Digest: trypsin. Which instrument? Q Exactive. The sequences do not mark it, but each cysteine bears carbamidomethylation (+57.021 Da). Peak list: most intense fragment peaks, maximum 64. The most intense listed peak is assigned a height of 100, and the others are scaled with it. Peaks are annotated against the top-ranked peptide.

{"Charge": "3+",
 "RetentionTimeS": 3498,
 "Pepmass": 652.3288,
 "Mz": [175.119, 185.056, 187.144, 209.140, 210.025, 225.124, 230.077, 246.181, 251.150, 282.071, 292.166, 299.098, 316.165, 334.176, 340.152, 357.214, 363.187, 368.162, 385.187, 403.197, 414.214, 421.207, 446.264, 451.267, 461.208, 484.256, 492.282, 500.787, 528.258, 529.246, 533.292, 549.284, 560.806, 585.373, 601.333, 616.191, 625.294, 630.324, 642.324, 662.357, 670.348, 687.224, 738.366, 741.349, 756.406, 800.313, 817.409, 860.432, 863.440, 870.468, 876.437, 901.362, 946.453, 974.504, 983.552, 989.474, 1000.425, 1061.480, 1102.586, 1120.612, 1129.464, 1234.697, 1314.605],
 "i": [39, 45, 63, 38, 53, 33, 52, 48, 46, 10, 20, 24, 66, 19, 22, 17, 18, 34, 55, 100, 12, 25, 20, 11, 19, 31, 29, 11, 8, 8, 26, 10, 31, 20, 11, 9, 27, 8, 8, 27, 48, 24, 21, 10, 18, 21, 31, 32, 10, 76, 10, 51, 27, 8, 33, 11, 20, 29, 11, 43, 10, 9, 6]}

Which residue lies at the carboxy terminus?
That is lysine (K).

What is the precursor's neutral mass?
1953.965 Da, where the mass equals 3 times (m/z − 1.00728).

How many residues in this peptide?
17 residues long.

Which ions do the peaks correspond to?
246.181 -> y2, 446.264 -> y4, 533.292 -> y5, 670.348 -> y6, 870.468 -> y8, 983.552 -> y9, 492.282 -> y9(2+), 1120.612 -> y10, 560.806 -> y10(2+), 863.440 -> y15(2+), 230.077 -> b2, 357.214 -> y3-H2O, 1102.586 -> y10-H2O, 299.098 -> b3-H2O, 414.214 -> int. YIH, 451.267 -> int. IHIS, 528.258 -> int. NYIH

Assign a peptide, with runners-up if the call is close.
DNSQNYIHISIHSAEVK
Reliability: strong